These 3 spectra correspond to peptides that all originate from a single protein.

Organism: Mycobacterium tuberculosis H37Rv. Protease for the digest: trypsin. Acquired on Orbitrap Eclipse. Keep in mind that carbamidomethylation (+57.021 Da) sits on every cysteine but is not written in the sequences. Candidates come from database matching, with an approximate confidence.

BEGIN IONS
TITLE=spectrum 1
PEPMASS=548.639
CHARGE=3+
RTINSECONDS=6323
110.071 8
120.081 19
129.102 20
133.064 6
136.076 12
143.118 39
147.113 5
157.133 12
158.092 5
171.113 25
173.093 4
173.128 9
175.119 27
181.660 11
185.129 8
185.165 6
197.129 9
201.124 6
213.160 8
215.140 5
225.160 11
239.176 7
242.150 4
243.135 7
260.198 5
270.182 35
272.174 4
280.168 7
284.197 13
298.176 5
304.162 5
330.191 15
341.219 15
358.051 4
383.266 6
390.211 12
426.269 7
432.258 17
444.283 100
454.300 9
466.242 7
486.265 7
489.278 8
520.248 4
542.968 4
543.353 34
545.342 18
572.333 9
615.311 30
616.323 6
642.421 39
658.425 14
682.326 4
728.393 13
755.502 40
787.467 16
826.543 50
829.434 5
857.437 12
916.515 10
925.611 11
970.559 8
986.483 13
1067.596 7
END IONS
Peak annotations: 175.119 [y(1)] | 304.162 [y(2)] | 432.258 [y(3)] | 545.342 [y(4)] | 658.425 [y(5)] | 787.467 [y(6)] | 916.515 [y(7)] | 486.265 [b(4)] | 615.311 [b(5)] | 728.393 [b(6)] | 857.437 [b(7)] | 986.483 [b(8)] | 158.092 [y(1)-NH3] | 542.968 [precursor-NH3^3+]
Likeliest peptide: RSIEELEELLKER
Confidence in the match: high, 99%
Likely also present: GLVALVVPSLK, charge 2, m/z 548.36; its peaks: 147.113 [y(1)] | 171.113 [b(2)] | 260.198 [y(2)] | 270.182 [b(3)] | 341.219 [b(4)] | 444.283 [y(4)] | 454.300 [b(5)] | 543.353 [y(5)] | 642.421 [y(6)] | 755.502 [y(7)] | 826.543 [y(8)] | 925.611 [y(9)]

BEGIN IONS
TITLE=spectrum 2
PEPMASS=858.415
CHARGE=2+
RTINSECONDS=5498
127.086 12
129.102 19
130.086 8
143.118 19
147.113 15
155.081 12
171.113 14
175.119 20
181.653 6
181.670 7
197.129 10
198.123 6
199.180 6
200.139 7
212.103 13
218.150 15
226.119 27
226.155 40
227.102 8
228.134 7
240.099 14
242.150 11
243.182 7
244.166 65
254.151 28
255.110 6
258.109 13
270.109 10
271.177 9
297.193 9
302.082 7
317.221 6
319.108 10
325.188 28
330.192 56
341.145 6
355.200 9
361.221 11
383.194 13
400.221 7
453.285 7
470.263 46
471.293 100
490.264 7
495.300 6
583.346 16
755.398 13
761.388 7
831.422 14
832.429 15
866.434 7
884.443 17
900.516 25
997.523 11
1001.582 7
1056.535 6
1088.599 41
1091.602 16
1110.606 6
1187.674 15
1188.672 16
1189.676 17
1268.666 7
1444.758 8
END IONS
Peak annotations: 147.113 [y(1)] | 244.166 [y(2)] | 470.263 [y(4)] | 583.346 [y(5)] | 755.398 [y(7)] | 884.443 [y(8)] | 997.523 [y(9)] | 1110.606 [y(10)] | 1268.666 [y(12)] | 319.108 [b(3)] | 129.102 [y(1)-H2O] | 130.086 [y(1)-NH3] | 226.155 [y(2)-H2O] | 355.200 [y(3)-H2O] | 866.434 [y(8)-H2O] | 490.264 [y(9)-H2O^2+] | 255.110 [b(3)-CH4SO] | 302.082 [b(3)-NH3] | 383.194 [int(GDLP)]
Likeliest peptide: NGM[Oxidation]EGTLIEGDLPEPK
Confidence in the match: high, 99%

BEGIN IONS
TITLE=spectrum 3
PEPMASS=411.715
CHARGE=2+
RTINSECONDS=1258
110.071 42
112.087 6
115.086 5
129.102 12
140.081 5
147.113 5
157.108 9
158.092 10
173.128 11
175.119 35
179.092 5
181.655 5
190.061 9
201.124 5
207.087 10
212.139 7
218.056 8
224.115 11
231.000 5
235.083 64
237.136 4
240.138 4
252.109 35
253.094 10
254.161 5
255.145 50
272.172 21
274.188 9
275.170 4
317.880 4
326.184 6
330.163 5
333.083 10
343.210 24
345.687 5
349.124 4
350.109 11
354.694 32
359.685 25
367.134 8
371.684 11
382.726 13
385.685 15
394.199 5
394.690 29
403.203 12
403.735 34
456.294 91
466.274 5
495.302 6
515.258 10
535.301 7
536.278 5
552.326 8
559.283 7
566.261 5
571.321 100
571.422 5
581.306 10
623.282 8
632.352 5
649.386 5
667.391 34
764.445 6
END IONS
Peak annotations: 175.119 [y(1)] | 272.172 [y(2)] | 343.210 [y(3)] | 456.294 [y(4)] | 571.321 [y(5)] | 354.694 [y(6)^2+] | 252.109 [b(2)] | 367.134 [b(3)] | 157.108 [y(1)-H2O] | 158.092 [y(1)-NH3] | 254.161 [y(2)-H2O] | 255.145 [y(2)-NH3] | 326.184 [y(3)-NH3] | 345.687 [y(6)-H2O^2+] | 235.083 [b(2)-NH3] | 349.124 [b(3)-H2O] | 350.109 [b(3)-NH3] | 224.115 [a(2)] | 403.203 [precursor-NH3^2+] | 253.094 [int(HD)] | 110.071 [immonium H] | 112.087 [immonium R-NH3]
Likeliest peptide: NHDLAPR
Confidence in the match: high, 99%

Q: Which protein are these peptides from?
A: RNA polymerase-binding protein RbpA (rbpA, P9WHJ5).

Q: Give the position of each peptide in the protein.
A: NHDLAPR (21-27), NGMEGTLIEGDLPEPK (58-73), RSIEELEELLKER (89-101).

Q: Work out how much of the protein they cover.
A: 36 out of 111 residues (32%).